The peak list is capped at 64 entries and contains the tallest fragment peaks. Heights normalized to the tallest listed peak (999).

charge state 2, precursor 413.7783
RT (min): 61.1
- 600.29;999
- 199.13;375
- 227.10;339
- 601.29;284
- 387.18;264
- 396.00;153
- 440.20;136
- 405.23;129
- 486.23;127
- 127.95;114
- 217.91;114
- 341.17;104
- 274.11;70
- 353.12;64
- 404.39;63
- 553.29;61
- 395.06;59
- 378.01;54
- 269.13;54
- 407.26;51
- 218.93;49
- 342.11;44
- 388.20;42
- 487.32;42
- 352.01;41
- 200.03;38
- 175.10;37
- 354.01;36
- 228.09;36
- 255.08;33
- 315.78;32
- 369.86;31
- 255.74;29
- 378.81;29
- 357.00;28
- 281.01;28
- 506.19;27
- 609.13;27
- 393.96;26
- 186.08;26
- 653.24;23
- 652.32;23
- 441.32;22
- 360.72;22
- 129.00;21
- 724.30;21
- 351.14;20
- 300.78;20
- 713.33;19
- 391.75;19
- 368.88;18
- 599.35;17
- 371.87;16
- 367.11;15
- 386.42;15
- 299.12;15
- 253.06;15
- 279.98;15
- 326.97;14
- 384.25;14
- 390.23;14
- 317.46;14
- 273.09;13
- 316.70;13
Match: LLNVIVR, probability 0.95
Molecular formula: C38H71N11O9
Calculated mass: 825.5436 Da
Error: -1.9 ppm
Share of listed intensity explained: 62%
Backbone bonds with an ion: 5 of 6
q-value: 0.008
Neutral mass: 825.542 Da
Annotation: y1 at 175.10, a2 at 199.13, b2 at 227.10, y2 at 274.11, b3 at 341.17, y3 at 387.18, y3 13C at 388.20, b4 at 440.20, b4 13C at 441.32, y4 at 486.23, y4 13C at 487.32, b5 at 553.29, y5 at 600.29, y5 13C at 601.29, b6 at 652.32

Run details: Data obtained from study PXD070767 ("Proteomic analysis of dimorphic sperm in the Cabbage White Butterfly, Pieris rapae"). The origin of the sample is Pieris rapae rapae. Recorded for this sample: health: wild-caught adult male. The proteins underwent trypsin digestion. These are CID spectra acquired on Orbitrap Fusion Lumos. Fragment tolerance: 0.5 m/z.